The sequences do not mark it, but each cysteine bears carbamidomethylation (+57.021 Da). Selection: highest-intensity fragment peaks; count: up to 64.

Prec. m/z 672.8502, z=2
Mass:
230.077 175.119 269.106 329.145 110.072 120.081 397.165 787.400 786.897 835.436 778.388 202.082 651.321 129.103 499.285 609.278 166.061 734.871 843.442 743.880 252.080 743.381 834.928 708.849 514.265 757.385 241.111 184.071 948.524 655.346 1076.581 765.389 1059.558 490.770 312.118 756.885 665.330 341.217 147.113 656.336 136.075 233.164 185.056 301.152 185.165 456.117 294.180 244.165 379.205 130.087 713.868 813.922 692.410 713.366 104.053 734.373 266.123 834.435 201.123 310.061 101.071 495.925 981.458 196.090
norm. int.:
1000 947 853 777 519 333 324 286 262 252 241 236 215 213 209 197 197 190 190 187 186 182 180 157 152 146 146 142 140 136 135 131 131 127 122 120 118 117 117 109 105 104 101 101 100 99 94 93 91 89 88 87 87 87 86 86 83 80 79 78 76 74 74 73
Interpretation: MHQIALHGYFK
Assignment confidence: 0.99
Formula: C63H93N17O14S | Theoretical neutral mass: 1343.6809 Da | Precursor error: +3.7 ppm | Share of listed intensity explained: 32% | Cleavages seen: 7 of 10 | Precursor neutral mass: 1343.686 Da
Explained peaks: {"269.106": "b2+", "110.072": "imm(H)", "120.081": "imm(F)", "397.165": "b3+", "835.436": "y7+", "651.321": "y5+", "129.103": "y1-H2O+", "514.265": "y4+", "241.111": "a2+", "948.524": "y8+", "1076.581": "y9+", "1059.558": "y9-NH3+", "147.113": "y1+", "136.075": "imm(Y)", "294.180": "y2+", "379.205": "internal HQI", "130.087": "y1-NH3+", "104.053": "imm(M)", "101.071": "imm(Q)"}

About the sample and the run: Cleaved with trypsin. The fragmentation method was HCD, and the measurements were made on Q Exactive HF.